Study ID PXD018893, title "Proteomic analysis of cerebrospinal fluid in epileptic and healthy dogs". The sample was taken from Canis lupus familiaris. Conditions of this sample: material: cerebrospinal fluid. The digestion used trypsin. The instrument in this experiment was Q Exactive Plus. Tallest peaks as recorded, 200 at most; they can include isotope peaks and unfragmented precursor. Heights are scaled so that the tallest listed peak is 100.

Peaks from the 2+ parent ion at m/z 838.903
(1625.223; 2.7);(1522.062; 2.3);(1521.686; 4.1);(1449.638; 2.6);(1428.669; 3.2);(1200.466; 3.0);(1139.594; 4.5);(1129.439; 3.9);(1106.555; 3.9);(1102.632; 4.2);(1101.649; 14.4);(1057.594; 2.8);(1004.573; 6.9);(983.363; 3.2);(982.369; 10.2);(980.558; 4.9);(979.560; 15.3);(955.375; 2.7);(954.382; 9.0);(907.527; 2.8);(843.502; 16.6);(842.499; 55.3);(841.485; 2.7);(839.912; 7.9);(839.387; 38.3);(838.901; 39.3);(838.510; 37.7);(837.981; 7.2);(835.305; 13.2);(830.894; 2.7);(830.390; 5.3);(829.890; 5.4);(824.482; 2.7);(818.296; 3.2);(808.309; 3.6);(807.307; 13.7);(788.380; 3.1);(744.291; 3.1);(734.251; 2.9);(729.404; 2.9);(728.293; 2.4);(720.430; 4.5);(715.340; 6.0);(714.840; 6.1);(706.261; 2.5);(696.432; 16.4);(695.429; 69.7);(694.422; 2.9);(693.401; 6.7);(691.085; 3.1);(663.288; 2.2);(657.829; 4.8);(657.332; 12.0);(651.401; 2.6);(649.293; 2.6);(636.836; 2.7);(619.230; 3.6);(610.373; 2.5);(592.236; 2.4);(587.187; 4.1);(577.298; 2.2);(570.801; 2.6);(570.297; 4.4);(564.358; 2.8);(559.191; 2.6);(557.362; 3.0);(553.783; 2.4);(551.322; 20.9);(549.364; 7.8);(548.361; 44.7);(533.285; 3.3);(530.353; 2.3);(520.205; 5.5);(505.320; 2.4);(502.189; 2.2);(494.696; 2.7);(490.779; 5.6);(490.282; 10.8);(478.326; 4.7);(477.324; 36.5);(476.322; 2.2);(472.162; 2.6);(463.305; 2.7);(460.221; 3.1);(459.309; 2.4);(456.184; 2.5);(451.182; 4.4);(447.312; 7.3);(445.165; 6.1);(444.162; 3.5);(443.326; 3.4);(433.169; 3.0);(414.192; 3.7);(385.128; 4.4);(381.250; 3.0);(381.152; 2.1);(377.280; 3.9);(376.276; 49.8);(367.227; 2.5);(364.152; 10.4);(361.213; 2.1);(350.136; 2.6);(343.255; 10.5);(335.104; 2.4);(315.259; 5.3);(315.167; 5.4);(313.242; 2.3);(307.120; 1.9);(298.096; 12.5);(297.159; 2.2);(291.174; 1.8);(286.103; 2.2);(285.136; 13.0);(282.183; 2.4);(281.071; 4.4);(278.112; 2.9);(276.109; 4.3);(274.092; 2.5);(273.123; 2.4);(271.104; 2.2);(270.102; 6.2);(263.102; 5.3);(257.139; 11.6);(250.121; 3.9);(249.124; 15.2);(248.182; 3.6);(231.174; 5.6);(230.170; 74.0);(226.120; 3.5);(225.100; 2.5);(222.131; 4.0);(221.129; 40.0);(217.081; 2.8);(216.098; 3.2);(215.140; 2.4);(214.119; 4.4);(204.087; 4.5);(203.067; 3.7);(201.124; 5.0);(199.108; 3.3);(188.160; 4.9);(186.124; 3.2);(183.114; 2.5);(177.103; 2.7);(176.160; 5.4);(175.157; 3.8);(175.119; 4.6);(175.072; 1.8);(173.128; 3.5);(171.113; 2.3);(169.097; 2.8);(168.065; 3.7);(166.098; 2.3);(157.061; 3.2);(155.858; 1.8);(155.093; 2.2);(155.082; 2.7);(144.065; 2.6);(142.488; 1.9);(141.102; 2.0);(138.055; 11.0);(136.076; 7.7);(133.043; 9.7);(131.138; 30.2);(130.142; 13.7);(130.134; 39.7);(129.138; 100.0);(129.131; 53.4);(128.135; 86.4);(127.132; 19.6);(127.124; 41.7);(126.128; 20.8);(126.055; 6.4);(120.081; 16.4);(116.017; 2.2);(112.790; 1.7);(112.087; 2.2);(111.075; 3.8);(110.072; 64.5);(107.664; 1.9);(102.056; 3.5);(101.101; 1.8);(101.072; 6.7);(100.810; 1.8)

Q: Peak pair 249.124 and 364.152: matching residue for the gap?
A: The peaks are 115.028 apart, matching aspartate (D) with residue mass 115.027.

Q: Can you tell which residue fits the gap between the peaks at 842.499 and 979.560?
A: The gap comes to 137.061. The residue that fits is histidine (H), residue mass 137.059.

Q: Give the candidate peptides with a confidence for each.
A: {"TFDSSC(+57.02)HFFATK(+229.16)": "almost certain"}

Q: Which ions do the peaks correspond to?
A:
imm. H: 110.072
imm. H M+1: 111.075
imm. F: 120.081
reporter ion: 126.128
reporter ion: 127.124
reporter ion: 127.132
reporter ion: 128.135
reporter ion: 129.131
reporter ion: 129.138
reporter ion: 130.134
reporter ion: 130.142
reporter ion: 131.138
imm. C(cam): 133.043
int SS-H2O: 157.061
int SS: 175.072
int DS: 203.067
a2: 221.129
a2 M+1: 222.131
cleaved tag: 230.170
cleaved tag M+1: 231.174
b2: 249.124
int HF-CO: 257.139
int FD: 263.102
int C(+57.02)H-CO: 270.102
int C(+57.02)H-CO M+1: 271.104
int HF: 285.136
int C(+57.02)H: 298.096
int SSC(+57.02): 335.104
int FDS: 350.136
b3: 364.152
y1: 376.276
y1 M+1: 377.280
int SC(+57.02)H: 385.128
b4-H2O: 433.169
int C(+57.02)HF: 445.165
b4: 451.182
y2-H2O: 459.309
int SSC(+57.02)H: 472.162
y2: 477.324
y2 M+1: 478.326
y6^2: 490.282
y6^2 M+1: 490.779
b5-H2O: 520.205
y3-H2O: 530.353
y3: 548.361
y3 M+1: 549.364
y7^2: 570.297
y7^2 M+1: 570.801
int C(+57.02)HFF: 592.236
y9^2: 657.332
y9^2 M+1: 657.829
y4: 695.429
y4 M+1: 696.432
y10^2: 714.840
y10^2 M+1: 715.340
y11^2: 788.380
a7: 807.307
a7 M+1: 808.309
y5-H2O: 824.482
prec-H2O^2: 829.890
prec-H2O^2 M+1: 830.390
prec-H2O^2 M+2: 830.894
b7: 835.305
prec^2: 838.901
y5: 842.499
y5 M+1: 843.502
a8: 954.382
y6: 979.560
y6 M+1: 980.558
b8: 982.369
b8 M+1: 983.363
b9: 1129.439
y7: 1139.594
b10: 1200.466
y10: 1428.669

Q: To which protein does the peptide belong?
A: SPARC (SPARC, A0A8C0QBE3), residues 118 to 129.